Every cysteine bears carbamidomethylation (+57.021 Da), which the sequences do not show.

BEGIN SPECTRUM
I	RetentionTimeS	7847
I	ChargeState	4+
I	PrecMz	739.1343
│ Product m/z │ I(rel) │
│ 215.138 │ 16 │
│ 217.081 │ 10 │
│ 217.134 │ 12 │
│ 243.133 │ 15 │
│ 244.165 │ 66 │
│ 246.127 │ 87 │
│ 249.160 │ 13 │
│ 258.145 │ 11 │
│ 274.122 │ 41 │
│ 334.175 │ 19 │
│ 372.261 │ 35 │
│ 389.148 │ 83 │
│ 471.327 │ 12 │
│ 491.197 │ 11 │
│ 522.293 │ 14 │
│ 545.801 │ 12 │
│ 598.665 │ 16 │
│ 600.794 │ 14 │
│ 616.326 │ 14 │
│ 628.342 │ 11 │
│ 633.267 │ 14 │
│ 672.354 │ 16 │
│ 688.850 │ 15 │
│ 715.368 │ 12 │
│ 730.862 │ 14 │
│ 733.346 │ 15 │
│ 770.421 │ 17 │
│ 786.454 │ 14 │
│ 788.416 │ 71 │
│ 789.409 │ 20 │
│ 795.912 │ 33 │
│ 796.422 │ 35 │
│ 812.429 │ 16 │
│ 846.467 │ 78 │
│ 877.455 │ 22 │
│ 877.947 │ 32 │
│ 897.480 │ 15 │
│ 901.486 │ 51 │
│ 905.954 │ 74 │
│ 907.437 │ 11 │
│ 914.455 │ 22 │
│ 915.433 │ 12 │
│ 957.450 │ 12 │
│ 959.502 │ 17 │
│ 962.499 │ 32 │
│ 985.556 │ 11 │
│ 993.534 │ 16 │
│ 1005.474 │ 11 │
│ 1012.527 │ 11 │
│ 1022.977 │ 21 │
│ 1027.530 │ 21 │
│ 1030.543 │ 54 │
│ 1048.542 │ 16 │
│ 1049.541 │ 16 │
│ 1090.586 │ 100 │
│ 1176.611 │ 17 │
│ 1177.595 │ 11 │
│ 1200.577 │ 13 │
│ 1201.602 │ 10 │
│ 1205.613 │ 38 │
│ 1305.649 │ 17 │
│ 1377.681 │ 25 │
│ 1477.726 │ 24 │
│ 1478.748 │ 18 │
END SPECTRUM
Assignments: 244.165 is y2; 334.175 is LGY internal; 372.261 is y3; 471.327 is y4; 616.326 is b6; 688.850 is y11^2+; 730.862 is y12-17^2+; 786.454 is y6; 788.416 is b8; 795.912 is y13^2+; 877.455 is y14^2+; 901.486 is b9; 905.954 is y15^2+; 962.499 is y16^2+; 1012.527 is b10-18; 1030.543 is b10; 1048.542 is y8; 1049.541 is y8 M+1; 1176.611 is y9; 1305.649 is y10; 1477.726 is y12
Peptide call: GSTLKETAIELGYLTAEQFDEWVKPK
P(correct): 99%
Modified residues: none
Theoretical neutral mass: 2952.5121 Da
Cleavages seen: 16 of 25
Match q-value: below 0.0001
Observed mass: 2952.508 Da
Residues whose order the peaks leave open: G1-E6, T7-A8, F19-D20, E21-W22, P25-K26

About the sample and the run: Sample species: Cricetulus griseus. Experimental condition: strain: CHO-K1 (monoclonal antibody producing); material: cells; medium: SFM-II; treatment: 37 °C (no shift). The protein sample was treated with trypsin for digestion. Setup: Orbitrap Eclipse, HCD.